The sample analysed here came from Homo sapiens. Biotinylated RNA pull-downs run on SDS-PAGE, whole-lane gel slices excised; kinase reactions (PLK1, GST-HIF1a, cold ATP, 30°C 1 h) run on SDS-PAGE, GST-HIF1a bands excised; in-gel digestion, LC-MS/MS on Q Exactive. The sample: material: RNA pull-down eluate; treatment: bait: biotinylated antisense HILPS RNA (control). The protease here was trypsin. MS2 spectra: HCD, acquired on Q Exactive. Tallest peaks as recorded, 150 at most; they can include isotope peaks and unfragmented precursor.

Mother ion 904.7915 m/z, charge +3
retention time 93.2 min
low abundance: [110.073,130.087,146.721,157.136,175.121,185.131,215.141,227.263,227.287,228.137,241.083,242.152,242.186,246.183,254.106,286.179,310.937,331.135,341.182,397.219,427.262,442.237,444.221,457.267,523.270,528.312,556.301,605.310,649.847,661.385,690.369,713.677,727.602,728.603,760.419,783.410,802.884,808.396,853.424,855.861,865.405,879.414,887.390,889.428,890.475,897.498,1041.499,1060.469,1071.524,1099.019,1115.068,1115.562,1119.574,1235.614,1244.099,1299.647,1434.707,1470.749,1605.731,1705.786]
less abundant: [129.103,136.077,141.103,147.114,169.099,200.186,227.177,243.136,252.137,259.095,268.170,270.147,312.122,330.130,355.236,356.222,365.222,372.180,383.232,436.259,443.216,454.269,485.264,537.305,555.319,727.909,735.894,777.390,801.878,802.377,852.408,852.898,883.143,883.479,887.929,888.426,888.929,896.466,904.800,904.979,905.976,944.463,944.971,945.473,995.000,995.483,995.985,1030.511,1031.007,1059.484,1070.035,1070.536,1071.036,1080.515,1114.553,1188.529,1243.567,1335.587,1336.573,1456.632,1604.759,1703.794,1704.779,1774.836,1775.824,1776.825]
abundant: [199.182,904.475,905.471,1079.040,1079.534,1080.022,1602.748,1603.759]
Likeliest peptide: IIEEAPATIATPAVFEH[+57.0215]MEQC[+57.0215]AVK, 80%; or IIEEAPATIATPAVFEHME[+57.0215]QC[+57.0215]AVK, 5%; or other, 15%
Protein: Acetyl-CoA carboxylase 1 (ACACA, Q13085)
Peak labels (best match): 110.073 [imm. H]; 129.103 [y1-H2O]; 130.087 [y1-NH3]; 141.103 [int. AP-CO]; 147.114 [y1]; 157.136 [int. IA-CO]; 169.099 [int. AP]; 185.131 [int. IA]; 199.182 [a2]; 200.186 [a2 isotope]; 215.141 [int. TI]; 227.177 [b2]; 241.083 [int. EE-H2O]; 243.136 [int. IE]; 246.183 [y2]; 252.137 [int. PAT-H2O]; 259.095 [int. EE]; 268.170 [int. PAV]; 270.147 [int. PAT]; 286.179 [int. ATI]; 312.122 [int. EEA-H2O]; 330.130 [int. EEA]; 331.135 [int. EEA isotope]; 341.182 [int. APAT]; 356.222 [b3]; 372.180 [int. IEE]; 383.232 [int. PATI]; 443.216 [int. IEEA]; 444.221 [int. IEEA isotope]; 454.269 [int. PATIA]; 457.267 [a4]; 485.264 [b4]; 555.319 [int. PATIAT]; 556.301 [b5]; 605.310 [y5]; 801.878 [y13^2+]; 802.377 [y13^2+ isotope]; 802.884 [y13^2+ 2nd isotope]; 852.408 [y14^2+]; 865.405 [y7]; 879.414 [y15-NH3^2+]; 887.929 [y15^2+]; 888.426 [y15^2+ isotope]; 888.929 [y15^2+ 2nd isotope]; 889.428 [y15^2+ 3rd isotope]; 944.463 [y16^2+]; 944.971 [y16^2+ isotope]; 945.473 [y16^2+ 2nd isotope]; 995.000 [y17^2+]; 1030.511 [y18^2+]; 1031.007 [y18^2+ isotope]; 1059.484 [y8]; 1070.035 [y19-H2O^2+]; 1070.536 [y19-H2O^2+ isotope]; 1071.036 [y19-H2O^2+ 2nd isotope]; 1079.040 [y19^2+]; 1079.534 [y19^2+ isotope]; 1114.553 [y20^2+]; 1188.529 [y9]; 1335.587 [y10]; 1602.748 [y13]; 1603.759 [y13 isotope]; 1604.759 [y13 2nd isotope]; 1703.794 [y14]; 1774.836 [y15]